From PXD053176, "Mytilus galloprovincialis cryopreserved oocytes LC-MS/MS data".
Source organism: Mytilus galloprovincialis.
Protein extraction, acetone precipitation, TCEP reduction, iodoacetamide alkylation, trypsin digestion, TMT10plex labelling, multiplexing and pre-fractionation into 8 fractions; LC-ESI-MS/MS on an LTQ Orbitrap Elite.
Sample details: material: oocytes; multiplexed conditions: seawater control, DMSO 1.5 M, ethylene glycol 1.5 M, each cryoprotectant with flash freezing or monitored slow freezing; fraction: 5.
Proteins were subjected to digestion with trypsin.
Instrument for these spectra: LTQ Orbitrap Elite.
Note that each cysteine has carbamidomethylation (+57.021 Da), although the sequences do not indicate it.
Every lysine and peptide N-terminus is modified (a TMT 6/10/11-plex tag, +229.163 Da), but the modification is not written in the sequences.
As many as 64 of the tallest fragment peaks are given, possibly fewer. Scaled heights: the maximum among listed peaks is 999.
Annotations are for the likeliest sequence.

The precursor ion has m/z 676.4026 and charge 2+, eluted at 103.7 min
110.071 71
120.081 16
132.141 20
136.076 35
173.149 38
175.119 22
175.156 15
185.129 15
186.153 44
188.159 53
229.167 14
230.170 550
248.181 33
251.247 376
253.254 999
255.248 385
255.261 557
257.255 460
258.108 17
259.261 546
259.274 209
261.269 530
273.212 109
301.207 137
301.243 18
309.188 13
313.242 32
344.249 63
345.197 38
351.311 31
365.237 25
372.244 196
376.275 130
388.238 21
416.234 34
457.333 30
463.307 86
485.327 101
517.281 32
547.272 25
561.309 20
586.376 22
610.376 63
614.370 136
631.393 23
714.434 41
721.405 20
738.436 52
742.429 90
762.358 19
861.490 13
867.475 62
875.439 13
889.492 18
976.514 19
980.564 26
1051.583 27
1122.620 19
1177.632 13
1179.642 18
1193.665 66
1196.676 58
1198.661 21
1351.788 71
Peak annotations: F immonium 120.081 | tag ion 230.170 | a1 273.212 | b1 301.207 | a2 344.249 | b2 372.244 | y1 376.275 | a3 457.333 | y2 463.307 | b3 485.327 | a4 586.376 | y3 610.376 | b4 614.370 | a5 714.434 | y4-NH3 721.405 | y4 738.436 | b5 742.429 | y5 867.475 | b6 889.492 | y6 980.564 | precursor 1351.788
Potential peptides:
* AALEQFSK, confident
Modified residues: only the fixed ones
Theoretical neutral mass: 1350.7913 Da
Intensity explained: 29%
Measured neutral mass: 1350.791 Da
Order not fixed by the main ion series: none